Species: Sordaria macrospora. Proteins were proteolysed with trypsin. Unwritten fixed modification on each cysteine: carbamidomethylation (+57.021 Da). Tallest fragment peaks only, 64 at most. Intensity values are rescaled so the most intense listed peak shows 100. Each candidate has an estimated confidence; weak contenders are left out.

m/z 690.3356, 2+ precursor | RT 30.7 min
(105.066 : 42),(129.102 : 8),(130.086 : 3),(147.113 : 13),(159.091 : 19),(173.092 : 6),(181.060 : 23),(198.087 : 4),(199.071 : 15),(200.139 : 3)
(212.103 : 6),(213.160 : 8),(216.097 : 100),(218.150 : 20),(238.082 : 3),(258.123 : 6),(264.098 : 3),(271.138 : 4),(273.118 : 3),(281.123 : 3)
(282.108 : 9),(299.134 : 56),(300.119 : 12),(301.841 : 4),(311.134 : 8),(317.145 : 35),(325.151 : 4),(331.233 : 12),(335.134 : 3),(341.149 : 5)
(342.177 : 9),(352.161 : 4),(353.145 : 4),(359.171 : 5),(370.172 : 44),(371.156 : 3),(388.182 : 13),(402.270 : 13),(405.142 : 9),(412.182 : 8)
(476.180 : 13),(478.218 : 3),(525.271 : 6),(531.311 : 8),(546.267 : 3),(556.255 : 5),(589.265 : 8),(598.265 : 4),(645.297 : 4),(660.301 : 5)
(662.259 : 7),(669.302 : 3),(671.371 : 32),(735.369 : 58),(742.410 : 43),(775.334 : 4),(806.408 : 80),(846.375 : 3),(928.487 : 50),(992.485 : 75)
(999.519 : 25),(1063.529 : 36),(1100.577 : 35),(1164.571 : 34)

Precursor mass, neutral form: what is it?
Take the m/z, subtract 1.00728, multiply what remains by 2, and you get 1378.657 Da.

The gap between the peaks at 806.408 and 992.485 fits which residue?
Difference 186.077, in line with tryptophan (W) (residue mass 186.079).

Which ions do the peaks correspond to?
216.10: b2
806.41: y8
992.49: y9
735.37: y7
299.13: b3-H2O
928.49: y9-CH4SO
370.17: b4-H2O
742.41: y8-CH4SO
1063.53: y10
317.15: b3
1100.58: y11-CH4SO
1164.57: y11
671.37: y7-CH4SO
999.52: y10-CH4SO
218.15: y2
159.09: W immonium
199.07: b2-NH3
388.18: b4
147.11: y1
402.27: y4
331.23: y3
300.12: b3-NH3
405.14: AGM[+15.9949]E internal
531.31: y5
129.10: y1-H2O
173.09: TA internal
258.12: AW internal
359.17: TAW internal
556.26: b5-H2O
645.30: b6
198.09: b2-H2O
371.16: b4-NH3
200.14: y2-H2O
130.09: y1-NH3

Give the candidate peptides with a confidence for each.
{"SQTAWAGM[+15.9949]EAIAK": "very strong, 99%"}

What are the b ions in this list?
b2, b3, b4 and b6.

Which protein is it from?
ECM29 protein (SMACR_01454, A0A8S8ZUE5), residues 1676 to 1688.

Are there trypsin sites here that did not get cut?
None.

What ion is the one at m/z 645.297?
The identity of the m/z 645.297 peak is b6: the first 6 residues (SQTAWA), charge 1+.